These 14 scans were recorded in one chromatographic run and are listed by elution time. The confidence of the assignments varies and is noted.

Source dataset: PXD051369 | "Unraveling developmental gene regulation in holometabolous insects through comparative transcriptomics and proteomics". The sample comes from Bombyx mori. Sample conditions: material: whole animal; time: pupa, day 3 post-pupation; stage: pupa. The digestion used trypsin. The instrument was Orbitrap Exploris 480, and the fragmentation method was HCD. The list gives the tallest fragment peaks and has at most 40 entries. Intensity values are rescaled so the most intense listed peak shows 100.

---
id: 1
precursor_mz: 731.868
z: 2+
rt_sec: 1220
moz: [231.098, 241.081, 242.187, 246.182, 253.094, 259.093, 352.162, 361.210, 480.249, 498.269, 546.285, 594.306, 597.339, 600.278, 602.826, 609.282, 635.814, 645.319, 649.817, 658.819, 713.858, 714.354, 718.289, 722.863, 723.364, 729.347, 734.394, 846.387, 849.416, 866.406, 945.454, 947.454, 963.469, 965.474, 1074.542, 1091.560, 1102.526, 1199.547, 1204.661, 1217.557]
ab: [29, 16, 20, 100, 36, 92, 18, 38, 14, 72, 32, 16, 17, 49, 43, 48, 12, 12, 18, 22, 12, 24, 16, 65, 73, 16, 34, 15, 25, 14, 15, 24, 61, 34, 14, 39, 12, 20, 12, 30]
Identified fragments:
246.18	y2 +VK
361.21	y3 +D
498.27	y4 +H
597.34	y5 +V
734.39	y6 +H
849.42	y7 +N(+0.98)
963.47	y8 +N
1091.56	y9 +K
546.29	y9^2+
1204.66	y10 +I
602.83	y10^2+
259.09	b2 +EE
729.35	b6
866.41	b7 +H
965.47	b8 +V
1102.53	b9 +H
1217.56	b10 +D
609.28	b10^2+
658.82	b11^2+ +V
480.25	y4-H2O
945.45	y8-H2O
1074.54	y9-NH3
594.31	y10-NH3^2+
241.08	b2-H2O
947.45	b8-H2O
1199.55	b10-H2O
600.28	b10-H2O^2+
649.82	b11-H2O^2+
231.10	a2
722.86	prec-H2O^2+
723.36	prec-NH3^2+
242.19	IK internal
253.09	N(+0.98)H internal
352.16	N(+0.98)HV internal
Best match: EEIKNN(+0.98)HVHDVK
ID confidence: 0.98
Modified residues: deamidation on N6
Elemental formula: C62H99N19O22
Share of listed intensity explained: 93%
Cleavages seen: 10 of 11
Taxon: Bombyx mori

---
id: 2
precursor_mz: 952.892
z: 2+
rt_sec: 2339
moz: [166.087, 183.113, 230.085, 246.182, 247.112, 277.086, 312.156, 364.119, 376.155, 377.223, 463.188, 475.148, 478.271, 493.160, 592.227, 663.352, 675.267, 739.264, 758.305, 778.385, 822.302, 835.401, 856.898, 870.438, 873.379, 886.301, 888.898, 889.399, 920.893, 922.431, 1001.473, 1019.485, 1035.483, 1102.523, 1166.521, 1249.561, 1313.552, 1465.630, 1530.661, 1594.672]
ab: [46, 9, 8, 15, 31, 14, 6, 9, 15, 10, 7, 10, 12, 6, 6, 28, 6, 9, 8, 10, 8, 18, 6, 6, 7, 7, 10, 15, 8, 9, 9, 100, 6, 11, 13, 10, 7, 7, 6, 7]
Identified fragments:
246.18	y2 +VK
377.22	y3 +M
478.27	y4 +T
663.35	y6 +GQ
778.39	y7 +D
835.40	y8 +G
922.43	y9 +S
1019.49	y10 +P
1313.55	y12 +MM(+31.99)
247.11	b2 +VM(+15.99)
376.16	b3 +E
463.19	b4 +S
592.23	b5 +E
886.30	b7 +MM(+31.99)
1001.47	y10-H2O
183.11	b2-CH4SO
312.16	b3-CH4SO
822.30	b7-CH4SO
920.89	prec-CH4SO^2+
277.09	M(+15.99)E internal
364.12	M(+15.99)ES internal
493.16	M(+15.99)ESE internal
Best match: VM(+15.99)ESEMM(+31.99)PSGDGQTMVK
ID confidence: 0.45
Other contenders: VM(+15.99)ESEM(+31.99)MPSGDGQTMVK, probability 0.45
Same sequence; the site is what is uncertain.

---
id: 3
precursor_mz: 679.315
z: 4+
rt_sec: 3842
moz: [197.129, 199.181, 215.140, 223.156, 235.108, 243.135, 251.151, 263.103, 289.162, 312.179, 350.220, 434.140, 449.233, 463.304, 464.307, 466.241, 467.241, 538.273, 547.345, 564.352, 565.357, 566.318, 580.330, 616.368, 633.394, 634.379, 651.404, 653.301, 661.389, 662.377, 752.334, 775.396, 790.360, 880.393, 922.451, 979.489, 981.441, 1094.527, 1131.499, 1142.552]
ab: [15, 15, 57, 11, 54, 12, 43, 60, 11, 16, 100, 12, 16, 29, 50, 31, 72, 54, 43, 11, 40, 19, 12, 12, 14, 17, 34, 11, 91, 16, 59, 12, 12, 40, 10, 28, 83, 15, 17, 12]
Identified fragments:
312.18	y2 +HR
538.27	y4 +PE
653.30	y5 +D
790.36	y6 +H
243.14	b2 +EL
215.14	a2
Best match: ELYGSIHNNGHSFTAYMHDPEHR via the M+2 peak
ID confidence: 0.45
Other contenders: ELYGSIHNN(+0.98)GHSFTAYMHDPEHR via the M+1 peak, probability 0.10
The extra dalton could be deamidation or an isotope peak.

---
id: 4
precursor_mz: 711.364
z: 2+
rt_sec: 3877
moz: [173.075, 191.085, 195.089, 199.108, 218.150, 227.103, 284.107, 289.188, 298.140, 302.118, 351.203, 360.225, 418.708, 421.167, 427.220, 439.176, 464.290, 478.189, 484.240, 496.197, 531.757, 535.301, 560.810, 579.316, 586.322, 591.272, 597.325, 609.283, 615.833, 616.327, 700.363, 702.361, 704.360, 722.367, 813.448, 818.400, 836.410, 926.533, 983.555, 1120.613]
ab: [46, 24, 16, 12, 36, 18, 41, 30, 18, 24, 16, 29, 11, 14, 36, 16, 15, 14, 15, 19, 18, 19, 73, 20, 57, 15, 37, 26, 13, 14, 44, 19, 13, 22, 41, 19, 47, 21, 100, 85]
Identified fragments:
218.15	y2 +AK
289.19	y3 +A
360.23	y4 +A
586.32	y6 +PE
700.36	y7 +N
813.45	y8 +I
926.53	y9 +L
983.56	y10 +G
1120.61	y11 +H
560.81	y11^2+
302.12	b2 +(+42.01)-MQ
439.18	b3 +H
496.20	b4 +G
609.28	b5 +L
722.37	b6 +I
836.41	b7 +N
418.71	b7^2+
531.76	b9^2+ +PE
615.83	y12-H2O^2+
616.33	y12-NH3^2+
284.11	b2-H2O
421.17	b3-H2O
478.19	b4-H2O
591.27	b5-H2O
704.36	b6-H2O
818.40	b7-H2O
702.36	prec-H2O^2+
195.09	HG internal
199.11	PE-CO internal
227.10	PE internal
298.14	PEA internal
Best match: (+42.01)-MQHGLINPEAAAK
ID confidence: 0.55

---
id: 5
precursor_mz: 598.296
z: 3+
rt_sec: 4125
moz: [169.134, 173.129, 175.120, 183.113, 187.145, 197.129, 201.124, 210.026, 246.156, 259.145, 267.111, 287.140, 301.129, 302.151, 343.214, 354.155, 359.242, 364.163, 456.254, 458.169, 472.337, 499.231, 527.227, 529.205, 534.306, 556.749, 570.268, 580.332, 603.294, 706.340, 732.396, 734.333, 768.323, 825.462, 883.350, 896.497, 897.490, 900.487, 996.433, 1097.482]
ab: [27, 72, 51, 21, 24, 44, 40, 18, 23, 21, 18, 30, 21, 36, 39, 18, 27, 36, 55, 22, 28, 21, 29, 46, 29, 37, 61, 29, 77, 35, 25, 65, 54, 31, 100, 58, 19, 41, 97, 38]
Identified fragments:
175.12	y1 +R
246.16	y2 +A
359.24	y3 +L
825.46	y7
896.50	y8 +A
456.25	b4
603.29	b5 +M(+15.99)
302.15	b5^2+
734.33	b6 +M
706.34	a6
Best match: RGEIM(+15.99)MYAN(-17.03)QQLLAR
ID confidence: 0.20
Other contenders: RGEIM(+15.99)MYANQQ(-17.03)LLAR, probability 0.10; RGEIM(+15.99)MYANQ(-17.03)QLLAR, probability 0.10
Same sequence; the site is what is uncertain.

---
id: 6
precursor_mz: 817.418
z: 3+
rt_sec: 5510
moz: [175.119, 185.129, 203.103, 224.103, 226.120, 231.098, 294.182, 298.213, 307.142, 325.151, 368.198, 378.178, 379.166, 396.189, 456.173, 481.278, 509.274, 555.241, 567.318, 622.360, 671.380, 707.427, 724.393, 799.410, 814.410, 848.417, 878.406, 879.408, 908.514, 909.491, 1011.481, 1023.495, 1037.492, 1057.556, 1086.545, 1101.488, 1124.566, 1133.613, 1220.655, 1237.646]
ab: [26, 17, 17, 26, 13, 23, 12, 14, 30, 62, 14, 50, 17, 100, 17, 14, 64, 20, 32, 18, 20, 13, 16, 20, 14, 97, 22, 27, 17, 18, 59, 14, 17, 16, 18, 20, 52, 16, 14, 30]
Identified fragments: none made
Best match: no reliable match

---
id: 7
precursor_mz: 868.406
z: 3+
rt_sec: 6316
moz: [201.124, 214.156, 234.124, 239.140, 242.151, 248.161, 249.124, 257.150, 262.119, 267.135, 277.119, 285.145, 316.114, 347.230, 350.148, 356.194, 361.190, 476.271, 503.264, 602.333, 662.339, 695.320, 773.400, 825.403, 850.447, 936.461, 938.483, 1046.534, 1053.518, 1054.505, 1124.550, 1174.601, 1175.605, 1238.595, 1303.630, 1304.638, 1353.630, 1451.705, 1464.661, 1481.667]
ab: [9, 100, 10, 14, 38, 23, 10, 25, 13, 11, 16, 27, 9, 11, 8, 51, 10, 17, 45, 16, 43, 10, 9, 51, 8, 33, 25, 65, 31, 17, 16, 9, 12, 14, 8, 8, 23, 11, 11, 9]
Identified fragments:
248.16	y2 +TK
347.23	y3 +V
476.27	y4 +E
662.34	y6 +GE
825.40	y7 +Y
938.48	y8 +L
1053.52	y9 +D
1124.55	y10 +A
1238.60	y11 +N
1353.63	y12 +D
242.15	b2 +(+57.02)-AI
356.19	b3 +N
503.26	b4 +F
602.33	b5 +V
773.40	b7 +GN
936.46	b8 +Y
1464.66	y13-NH3
214.16	a2
201.12	VT internal
234.12	NF-CO internal
262.12	NF internal
316.11	GEE internal
361.19	NFV internal
Best match: (+57.02)-AINFVGNYWQDNADLYGEEVTK
ID confidence: 0.75

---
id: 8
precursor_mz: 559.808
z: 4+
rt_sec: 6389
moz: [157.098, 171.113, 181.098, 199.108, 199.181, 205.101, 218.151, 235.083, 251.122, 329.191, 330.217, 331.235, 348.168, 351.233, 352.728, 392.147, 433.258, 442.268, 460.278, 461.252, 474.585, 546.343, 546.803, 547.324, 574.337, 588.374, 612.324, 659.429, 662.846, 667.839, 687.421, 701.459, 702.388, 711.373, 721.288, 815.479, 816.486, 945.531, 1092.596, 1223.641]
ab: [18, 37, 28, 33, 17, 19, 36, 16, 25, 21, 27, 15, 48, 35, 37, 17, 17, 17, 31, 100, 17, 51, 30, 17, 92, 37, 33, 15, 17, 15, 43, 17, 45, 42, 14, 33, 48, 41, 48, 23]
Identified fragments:
218.15	y2 +AK
331.24	y3 +I
460.28	y4 +E
588.37	y5 +K
701.46	y6 +I
351.23	y6^2+
816.49	y7 +D
945.53	y8 +E
1092.60	y9 +F
546.80	y9^2+
1223.64	y10 +M
612.32	y10^2+
662.85	y11^2+ +T
711.37	y12^2+ +P
474.59	y12^3+
461.25	b4
574.34	b5 +I
687.42	b6 +L
815.48	b7 +Q
442.27	y4-H2O
199.18	a2
433.26	a4
546.34	a5
659.43	a6
171.11	PT-CO internal
181.10	PT-H2O internal
199.11	PT internal
235.08	D(-18.01)H internal
348.17	LD(-18.01)H internal
392.15	FED internal
721.29	PTMFED internal
Best match: LLD(-18.01)HILQPTMFEDIKEIAK
ID confidence: 0.85
Modified residues: dehydration on D3
Elemental formula: C103H166N24O29S
Share of listed intensity explained: 82%
Cleavages seen: 14 of 18

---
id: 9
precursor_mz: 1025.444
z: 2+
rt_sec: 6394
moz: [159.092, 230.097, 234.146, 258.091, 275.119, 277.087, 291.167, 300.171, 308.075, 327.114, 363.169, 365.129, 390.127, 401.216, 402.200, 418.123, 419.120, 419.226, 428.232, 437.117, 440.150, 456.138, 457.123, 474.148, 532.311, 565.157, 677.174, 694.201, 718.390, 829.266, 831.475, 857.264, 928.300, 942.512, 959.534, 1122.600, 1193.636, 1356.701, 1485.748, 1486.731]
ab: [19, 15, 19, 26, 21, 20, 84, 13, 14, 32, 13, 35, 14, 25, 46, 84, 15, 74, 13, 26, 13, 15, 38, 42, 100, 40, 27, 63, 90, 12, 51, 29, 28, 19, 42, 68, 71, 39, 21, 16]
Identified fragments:
234.15	y2 +SK
291.17	y3 +G
419.23	y4 +Q
532.31	y5 +L
718.39	y6 +W
831.48	y7 +L
959.53	y8 +Q
1122.60	y9 +Y
1193.64	y10 +A
1356.70	y11 +Y
1485.75	y12 +E
565.16	b4
694.20	b5 +E
857.26	b6 +Y
928.30	b7 +A
401.22	y4-H2O
402.20	y4-NH3
942.51	y8-NH3
677.17	b5-NH3
829.27	a6
300.17	LW internal
363.17	AYQ internal
428.23	QLW internal
159.09	Imm-W
Best match: (+27.99)-MNC(+57.02)MEYAYQLWLQGSK
ID confidence: 0.85
Modified residues: formylation on the N-terminus and carbamidomethylation on C3
Elemental formula: C90H132N22O27S3
Share of listed intensity explained: 70%
Cleavages seen: 11 of 15

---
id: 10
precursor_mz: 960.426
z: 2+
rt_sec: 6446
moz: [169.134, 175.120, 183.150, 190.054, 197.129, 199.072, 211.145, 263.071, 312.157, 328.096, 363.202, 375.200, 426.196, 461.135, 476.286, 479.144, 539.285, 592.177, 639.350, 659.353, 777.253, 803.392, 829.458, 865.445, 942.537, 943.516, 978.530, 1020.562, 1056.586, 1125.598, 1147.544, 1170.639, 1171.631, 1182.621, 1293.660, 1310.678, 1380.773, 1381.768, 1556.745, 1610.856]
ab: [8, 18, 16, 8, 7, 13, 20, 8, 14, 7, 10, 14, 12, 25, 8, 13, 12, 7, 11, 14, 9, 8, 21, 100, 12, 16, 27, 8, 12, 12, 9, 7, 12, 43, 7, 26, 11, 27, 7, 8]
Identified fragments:
175.12	y1 +R
363.20	y3 +ST
476.29	y4 +L
639.35	y5 +Y
865.45	y7 +PE
978.53	y8 +I
1125.60	y9 +F
1182.62	y10 +G
1310.68	y11 +Q
1556.75	y13 +DM
479.14	b4
1293.66	y11-NH3
199.07	b2-H2O
461.14	b4-H2O
592.18	b5-H2O
777.25	b7-H2O
183.15	IP-CO internal
211.15	IP internal
263.07	M(+15.99)D internal
Best match: (+42.01)-SSM(+15.99)DMQGFIPEYLSTR
ID confidence: 0.80

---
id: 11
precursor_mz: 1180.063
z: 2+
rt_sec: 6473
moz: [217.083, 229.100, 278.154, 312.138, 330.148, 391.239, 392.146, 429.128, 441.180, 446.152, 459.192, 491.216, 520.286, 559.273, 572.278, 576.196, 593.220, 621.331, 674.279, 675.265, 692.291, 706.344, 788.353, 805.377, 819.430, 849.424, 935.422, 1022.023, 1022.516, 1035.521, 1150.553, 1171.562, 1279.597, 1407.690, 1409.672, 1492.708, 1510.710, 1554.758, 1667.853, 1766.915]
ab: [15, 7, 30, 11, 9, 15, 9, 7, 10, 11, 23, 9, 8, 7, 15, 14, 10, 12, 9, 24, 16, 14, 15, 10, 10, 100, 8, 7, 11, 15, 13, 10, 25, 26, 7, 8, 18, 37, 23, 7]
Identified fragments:
278.15	y2 +MK
391.24	y3 +I
520.29	y4 +E
621.33	y5 +T
849.42	y7 +PM
1035.52	y9 +SV
1150.55	y10 +D
1279.60	y11 +E
1407.69	y12 +K
1554.76	y13 +F
1667.85	y14 +I
1766.92	y15 +V
1022.02	y17^2+ +EF
446.15	b4
593.22	b5 +F
692.29	b6 +V
805.38	b7 +I
1510.71	b13
429.13	b4-NH3
576.20	b5-NH3
674.28	b6-H2O
675.27	b6-NH3
788.35	b7-NH3
935.42	b8-NH3
1492.71	b13-H2O
1171.56	prec-NH3^2+
229.10	PM internal
312.14	PMT-H2O internal
330.15	PMT internal
392.15	N(+0.98)EF internal
459.19	PMTE internal
491.22	N(+0.98)EFV internal
572.28	PMTEI internal
1022.52	y17^2+ M+1
Best match: NSN(+0.98)EFVIFKEDSVPMTEIMK
ID confidence: 0.85
Other contenders: N(+0.98)SNEFVIFKEDSVPMTEIMK, probability 0.05
Same sequence; the site is what is uncertain.
Modified residues: deamidation on N3
Elemental formula: C104H163N23O35S2
Share of listed intensity explained: 90%
Cleavages seen: 14 of 19

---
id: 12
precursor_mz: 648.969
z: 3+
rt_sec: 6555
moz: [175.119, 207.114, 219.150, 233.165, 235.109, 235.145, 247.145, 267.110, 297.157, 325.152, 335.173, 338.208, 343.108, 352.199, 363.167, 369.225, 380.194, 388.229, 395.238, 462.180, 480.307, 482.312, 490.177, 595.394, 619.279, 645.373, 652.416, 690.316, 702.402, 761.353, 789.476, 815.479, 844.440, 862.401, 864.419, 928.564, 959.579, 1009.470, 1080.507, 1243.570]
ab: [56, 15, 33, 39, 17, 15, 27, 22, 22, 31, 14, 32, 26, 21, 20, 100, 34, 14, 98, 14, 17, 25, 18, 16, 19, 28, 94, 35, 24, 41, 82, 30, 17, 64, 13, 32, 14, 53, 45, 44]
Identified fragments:
175.12	y1 +R
619.28	y4 +C(+57.02)FH
690.32	y5 +A
761.35	y6 +A
862.40	y7 +T
1009.47	y8 +F
1080.51	y9 +A
1243.57	y10 +Y
325.15	b4
297.16	a4
343.11	N(-17.03)GGM internal
Best match: IN(-17.03)GGMFVYAFTAAC(+57.02)FHR
ID confidence: 0.70

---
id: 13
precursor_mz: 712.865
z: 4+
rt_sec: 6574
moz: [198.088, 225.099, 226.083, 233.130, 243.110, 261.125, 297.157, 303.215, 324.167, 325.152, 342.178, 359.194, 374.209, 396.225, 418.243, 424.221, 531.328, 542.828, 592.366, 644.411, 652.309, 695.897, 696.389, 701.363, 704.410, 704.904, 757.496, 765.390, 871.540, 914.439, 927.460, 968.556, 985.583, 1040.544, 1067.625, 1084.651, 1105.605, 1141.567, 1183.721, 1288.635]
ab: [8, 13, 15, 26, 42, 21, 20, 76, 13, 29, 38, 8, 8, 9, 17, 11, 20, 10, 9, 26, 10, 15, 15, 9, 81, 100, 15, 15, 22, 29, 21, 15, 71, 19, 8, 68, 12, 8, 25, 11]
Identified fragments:
359.19	y3 +PDK
914.44	y7
1141.57	y9 +NI
1288.64	y10 +F
701.36	y11^2+ +L
927.46	b8
1040.54	b9 +L
Best match: VLVYHEGELFPYLFNIPH(+57.02)YTPDK
ID confidence: 0.35

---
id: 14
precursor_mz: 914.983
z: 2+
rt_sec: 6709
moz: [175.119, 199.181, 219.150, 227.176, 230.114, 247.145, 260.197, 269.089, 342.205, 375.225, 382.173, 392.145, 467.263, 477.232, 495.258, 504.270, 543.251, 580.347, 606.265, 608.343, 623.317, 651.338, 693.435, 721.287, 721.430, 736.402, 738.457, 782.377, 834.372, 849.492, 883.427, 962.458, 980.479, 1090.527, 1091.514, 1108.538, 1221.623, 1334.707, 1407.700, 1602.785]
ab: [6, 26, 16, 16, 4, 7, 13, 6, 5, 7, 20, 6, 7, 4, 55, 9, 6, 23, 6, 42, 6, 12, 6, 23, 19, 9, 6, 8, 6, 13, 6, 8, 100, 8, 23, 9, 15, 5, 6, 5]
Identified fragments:
260.20	y2 +IK
375.23	y3 +D
504.27	y4 +E
651.34	y5 +F
782.38	y6 +M
883.43	y7 +T
980.48	y8 +P
1108.54	y9 +Q
1221.62	y10 +L
1334.71	y11 +I
1602.79	y13 +DH(+15.99)
227.18	b2 +LL
342.21	b3 +D
495.26	b4 +H(+15.99)
608.34	b5 +I
721.43	b6 +L
849.49	b7 +Q
1090.53	y9-H2O
1091.51	y9-NH3
199.18	a2
467.26	a4
580.35	a5
693.44	a6
269.09	DH(+15.99) internal
382.17	LDH(+15.99) internal
392.15	FED internal
606.27	PTMFE internal
721.29	PTMFED internal
Best match: LLDH(+15.99)ILQPTMFEDIK
ID confidence: 0.90
Modified residues: oxidation on H4
Elemental formula: C83H133N19O25S
Share of listed intensity explained: 85%
Cleavages seen: 12 of 14